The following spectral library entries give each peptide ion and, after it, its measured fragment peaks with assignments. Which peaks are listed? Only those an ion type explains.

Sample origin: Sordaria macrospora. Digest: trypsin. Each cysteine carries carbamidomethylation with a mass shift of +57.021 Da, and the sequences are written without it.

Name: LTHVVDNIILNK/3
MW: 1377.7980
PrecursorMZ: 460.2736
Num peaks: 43
110.070 10 immonium H
129.102 27 y1-H2O
130.086 8 y1-NH3
147.113 23 y1
199.180 16 internal II-CO
200.139 4 internal NI-CO
209.140 5 internal HV-CO
227.175 14 internal II
228.134 10 internal NI
230.077 4 internal DN
237.134 8 internal HV
239.114 6 internal TH
243.145 8 y2-H2O
244.129 18 y2-NH3
244.165 6 y4^2
261.156 71 y2
333.185 2 b6^2
336.202 3 internal HVV
338.180 7 internal THV
341.216 7 internal NII
352.197 32 b3
356.230 2 y3-H2O
357.213 5 y3-NH3
374.240 79 y3
381.691 5 b7-NH3^2
390.206 4 b7^2
423.271 7 a4
437.247 3 internal THVV
451.270 32 b4
487.323 100 y4
522.337 2 a5
550.336 16 b5
600.408 7 y5
647.349 4 b6-H2O
665.361 21 b6
751.411 14 a7
761.390 6 b7-H2O
762.378 14 b7-NH3
779.404 76 b7
864.487 3 a8
874.475 2 b8-H2O
875.465 6 b8-NH3
892.488 18 b8
Chance of being right: 99%

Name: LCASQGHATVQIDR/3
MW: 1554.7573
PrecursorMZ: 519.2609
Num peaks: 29
133.043 9 immonium C(cam)
175.119 43 y1
195.088 5 internal GH
204.080 15 internal CA-CO
209.104 6 internal HA
216.098 4 internal SQ
232.074 10 internal CA
246.127 13 a2
273.120 7 y2-NH3
290.145 11 y2
319.108 6 internal CAS
403.231 11 y3
410.176 4 internal SQGH
470.254 8 y8^2
531.287 30 y4
554.277 4 y10-NH3^2
606.310 16 y11^2
630.356 21 y5
712.835 3 y13-H2O^2
721.842 24 y13^2
731.404 73 y6
802.443 100 y7
939.504 29 y8
996.520 69 y9
1107.548 2 y10-NH3
1124.570 8 y10
1193.592 5 y11-H2O
1264.639 18 y12-H2O
1282.648 51 y12
Chance of being right: 99%

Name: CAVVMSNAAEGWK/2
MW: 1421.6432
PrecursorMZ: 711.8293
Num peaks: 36
129.102 3 y1-H2O
130.086 3 y1-NH3
133.043 8 a1
143.118 1 internal AV-CO
147.113 6 y1
159.091 3 immonium W
171.113 2 internal AV
171.149 4 internal VV-CO
199.144 3 internal VV
204.080 44 a2
214.064 2 b2-H2O
232.075 71 b2
270.181 2 internal AVV
303.148 12 a3
313.133 3 b3-H2O
331.143 100 b3
333.192 4 y2
344.156 1 internal SNAA
390.214 18 y3
402.216 4 a4
404.159 2 internal MSNA
430.213 9 b4
501.245 3 y4-H2O
519.256 11 y4
590.294 9 y5
661.337 7 y6
703.313 1 prec-NH3^2
775.373 8 y7
862.407 39 y8
975.441 3 y9-H2O
976.417 2 y9-NH3
993.446 65 y9
1074.498 4 y10-H2O
1092.513 65 y10
1191.581 27 y11
1262.612 2 y12
Chance of being right: 99%

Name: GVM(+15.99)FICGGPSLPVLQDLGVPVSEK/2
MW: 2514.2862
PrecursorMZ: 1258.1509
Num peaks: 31
197.129 2 internal PV
295.111 6 internal M(+15.99)F
304.132 25 b3
363.188 18 y3
408.197 3 internal M(+15.99)FI
413.204 4 internal PVSE
423.206 5 a4
433.192 1 b4-H2O
451.200 15 b4
500.284 1 b5-CH4SO
536.288 10 a5
541.298 2 y5-H2O
559.309 100 y5
564.284 8 b5
658.373 3 y6
660.317 2 b6-CH4SO
696.314 2 a6
715.399 10 y7
717.338 2 b7-CH4SO
724.303 2 b6
828.477 8 y8
838.351 3 b8
943.510 13 y9
1054.531 4 y10-NH3
1135.523 2 b11
1184.653 3 y11
1380.776 46 y13
1677.932 10 y16
1678.935 12 y16 iso1
1791.986 5 y18
1952.006 17 y19
Chance of being right: 99%